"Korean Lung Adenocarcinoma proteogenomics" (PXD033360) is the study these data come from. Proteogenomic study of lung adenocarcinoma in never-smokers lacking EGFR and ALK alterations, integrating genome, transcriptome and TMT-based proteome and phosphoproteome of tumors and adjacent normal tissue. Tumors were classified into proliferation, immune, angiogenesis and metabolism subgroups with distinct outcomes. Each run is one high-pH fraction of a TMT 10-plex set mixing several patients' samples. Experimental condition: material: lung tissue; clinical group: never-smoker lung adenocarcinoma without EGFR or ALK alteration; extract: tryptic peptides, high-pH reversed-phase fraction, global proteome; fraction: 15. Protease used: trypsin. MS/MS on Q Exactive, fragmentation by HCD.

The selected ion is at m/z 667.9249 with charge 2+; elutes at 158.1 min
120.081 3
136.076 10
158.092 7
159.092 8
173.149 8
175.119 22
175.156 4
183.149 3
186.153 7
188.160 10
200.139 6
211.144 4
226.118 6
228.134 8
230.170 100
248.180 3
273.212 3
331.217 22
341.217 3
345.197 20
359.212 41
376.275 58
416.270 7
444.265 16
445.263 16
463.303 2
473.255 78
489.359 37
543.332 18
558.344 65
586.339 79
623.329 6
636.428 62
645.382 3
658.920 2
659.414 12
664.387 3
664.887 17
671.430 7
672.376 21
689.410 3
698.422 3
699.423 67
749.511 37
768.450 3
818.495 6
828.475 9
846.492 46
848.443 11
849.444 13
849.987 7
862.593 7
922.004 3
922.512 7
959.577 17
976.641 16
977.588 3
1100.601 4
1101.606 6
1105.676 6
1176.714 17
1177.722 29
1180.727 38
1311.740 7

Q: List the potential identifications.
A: [TMT6plex]-ENIIFLK[TMT6plex]
Confidence: 99%

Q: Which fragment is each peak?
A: 376.275 = y1 | 489.359 = y2 | 636.428 = y3 | 749.511 = y4 | 862.593 = y5 | 976.641 = y6 | 359.212 = b1 | 473.255 = b2 | 586.339 = b3 | 699.423 = b4 | 846.492 = b5 | 959.577 = b6 | 828.475 = b5-18 | 331.217 = a1 | 445.263 = a2 | 558.344 = a3 | 671.430 = a4 | 818.495 = a5 | 658.920 = precursor-18^2 | 659.414 = precursor-17^2 | 200.139 = int(NI-28) | 228.134 = int(NI) | 341.217 = int(NII) | 120.081 = Imm-F | 230.170 = whole tag
Probably co-isolated: [TMT6plex]-DVVEPLLRPQWYVR (3+), giving 175.119 = y1 | 444.265 = b2 | 543.332 = b3 | 623.329 = y4 | 672.376 = b4 | 848.443 = y6